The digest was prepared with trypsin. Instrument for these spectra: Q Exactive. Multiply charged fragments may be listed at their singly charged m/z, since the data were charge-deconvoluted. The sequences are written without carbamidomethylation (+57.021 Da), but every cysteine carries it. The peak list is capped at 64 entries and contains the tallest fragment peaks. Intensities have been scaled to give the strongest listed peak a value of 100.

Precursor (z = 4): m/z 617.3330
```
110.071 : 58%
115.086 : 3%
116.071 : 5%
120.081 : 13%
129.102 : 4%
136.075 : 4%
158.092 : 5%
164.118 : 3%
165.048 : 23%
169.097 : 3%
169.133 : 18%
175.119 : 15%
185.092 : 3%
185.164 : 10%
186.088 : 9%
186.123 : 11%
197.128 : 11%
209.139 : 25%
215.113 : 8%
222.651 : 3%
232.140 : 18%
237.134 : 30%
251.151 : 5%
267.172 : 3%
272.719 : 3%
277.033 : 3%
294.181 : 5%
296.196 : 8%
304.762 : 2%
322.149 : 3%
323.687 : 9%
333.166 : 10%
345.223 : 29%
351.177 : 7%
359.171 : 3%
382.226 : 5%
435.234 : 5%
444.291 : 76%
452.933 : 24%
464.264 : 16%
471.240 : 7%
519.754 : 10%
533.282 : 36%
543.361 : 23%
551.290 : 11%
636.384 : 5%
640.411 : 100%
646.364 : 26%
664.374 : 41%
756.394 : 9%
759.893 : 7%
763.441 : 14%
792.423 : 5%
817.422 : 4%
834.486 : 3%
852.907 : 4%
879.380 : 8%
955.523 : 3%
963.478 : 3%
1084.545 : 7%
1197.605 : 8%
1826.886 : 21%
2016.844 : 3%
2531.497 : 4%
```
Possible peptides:
1) HVNLSLVANPSHLEAEDPVVLGR (0.99)
PTMs: none
Calculated monoisotopic mass: 2465.3027 Da
Share of listed intensity explained: 79%
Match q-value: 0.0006
Neutral mass: 2465.303 Da
Residues the ladder does not order: H1-V2, P10-L13, A15-D17
Fragment matches: 640.411: y6; 444.291: y4; 110.071: imm. H; 664.374: b6; 533.282: b5-H2O; 237.134: b2; 345.223: y3; 646.364: b6-H2O; 209.139: a2; 543.361: y5; 1826.886: b17; 169.133: internal-PV-CO; 232.140: y2; 464.264: b4; 175.119: y1; 763.441: b7; 551.290: b5; 197.128: internal-PV; 333.166: b3-H2O; 323.687: b6-H2O²⁺; 186.088: internal-AN; 756.394: b14²⁺; 215.113: y2-NH3; 296.196: internal-PVV; 759.893: y14²⁺; 1084.545: y10; 351.177: b3; 636.384: a6; 382.226: b7²⁺; 435.234: internal-PSHL; 251.151: internal-HL; 158.092: y1-NH3; 834.486: b8; 185.092: internal-PS; 955.523: y9; 222.651: y4²⁺; 322.149: internal-PSH